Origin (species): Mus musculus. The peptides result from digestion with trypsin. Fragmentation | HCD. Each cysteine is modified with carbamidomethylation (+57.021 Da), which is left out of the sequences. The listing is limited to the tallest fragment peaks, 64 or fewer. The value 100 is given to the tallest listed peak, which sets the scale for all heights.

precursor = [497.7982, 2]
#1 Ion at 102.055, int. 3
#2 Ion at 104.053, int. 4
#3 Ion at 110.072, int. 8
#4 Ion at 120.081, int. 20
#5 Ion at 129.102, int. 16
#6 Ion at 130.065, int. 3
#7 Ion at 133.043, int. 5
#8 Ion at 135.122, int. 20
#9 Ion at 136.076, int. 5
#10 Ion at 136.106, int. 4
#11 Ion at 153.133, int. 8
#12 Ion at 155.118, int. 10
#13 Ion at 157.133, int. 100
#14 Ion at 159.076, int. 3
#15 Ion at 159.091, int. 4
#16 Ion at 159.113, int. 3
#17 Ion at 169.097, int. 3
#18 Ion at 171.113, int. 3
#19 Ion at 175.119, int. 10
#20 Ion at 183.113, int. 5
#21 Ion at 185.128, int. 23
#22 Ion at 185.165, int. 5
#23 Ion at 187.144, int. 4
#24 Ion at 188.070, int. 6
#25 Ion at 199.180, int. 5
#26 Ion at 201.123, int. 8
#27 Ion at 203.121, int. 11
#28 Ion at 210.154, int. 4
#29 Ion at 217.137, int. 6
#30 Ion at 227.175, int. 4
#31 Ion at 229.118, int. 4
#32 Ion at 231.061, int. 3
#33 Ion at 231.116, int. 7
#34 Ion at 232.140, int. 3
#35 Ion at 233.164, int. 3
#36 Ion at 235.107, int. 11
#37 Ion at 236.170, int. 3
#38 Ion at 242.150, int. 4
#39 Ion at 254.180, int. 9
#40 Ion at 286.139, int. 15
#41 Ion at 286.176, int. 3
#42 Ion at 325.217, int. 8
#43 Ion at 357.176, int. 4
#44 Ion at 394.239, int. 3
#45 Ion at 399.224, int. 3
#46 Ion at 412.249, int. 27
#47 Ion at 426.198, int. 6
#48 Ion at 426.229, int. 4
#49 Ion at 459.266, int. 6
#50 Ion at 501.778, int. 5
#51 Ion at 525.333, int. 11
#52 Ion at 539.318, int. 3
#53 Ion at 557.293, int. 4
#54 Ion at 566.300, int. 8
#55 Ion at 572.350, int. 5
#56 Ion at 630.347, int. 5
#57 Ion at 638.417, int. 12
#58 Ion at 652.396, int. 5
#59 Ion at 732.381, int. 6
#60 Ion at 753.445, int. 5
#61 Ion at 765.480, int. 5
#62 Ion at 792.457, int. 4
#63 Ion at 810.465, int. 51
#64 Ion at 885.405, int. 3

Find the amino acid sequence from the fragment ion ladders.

The precursor is at m/z 497.7982, its charge is 2+, and its neutral mass is 993.582 Da.

y ladder (C-terminus first), start = water + proton (19.018):
y1 153.133: +134.115 = K(+6.02)
y2 254.180: +101.047 = T
y3 325.217: +71.037 = A
y4 412.249: +87.032 = S
y5 525.333: +113.084 = L/I
y6 638.417: +113.084 = L/I
y7 753.445: +115.028 = D
y8 810.465: +57.020 = G
The whole peptide (MH+) lies 184.12 above the last y ion, matching a gap consistent with A + L/I

The b ladder begins at 1.007 (a proton) and is read from the N-terminus:
b2 185.128: +184.121 = a gap consistent with A + L/I
b3 242.150: +57.022 = G
b4 357.176: +115.026 = D

What the steps support is [184.121]GDLLSATK(+6); they leave the rest open. Read L as L or I.

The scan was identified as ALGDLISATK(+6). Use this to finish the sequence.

Gap 184.121 -> AL (184.121)
The whole peptide comes to 993.580 Da, against 993.582 measured.

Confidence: 99%
Peak annotations:
y(1) +K(+6)	153.13
y(2) +T	254.18
y(3) +A	325.22
y(4) +S	412.25
y(5) +I	525.33
y(6) +L	638.42
y(7) +D	753.45
y(8) +G	810.47
b(2) +AL	185.13
b(3) +G	242.15
b(4) +D	357.18
y(1)-H2O	135.12
y(1)-NH3	136.11
y(2)-H2O	236.17
y(4)-H2O	394.24
y(8)-H2O	792.46
a(2)	157.13
internal-SA	159.08
internal-LG	171.11
internal-IS-H2O	183.11
internal-LI-CO	199.18
internal-IS	201.12
internal-LI	227.18
internal-DL	229.12
internal-LGD	286.14
internal-LGDL	399.22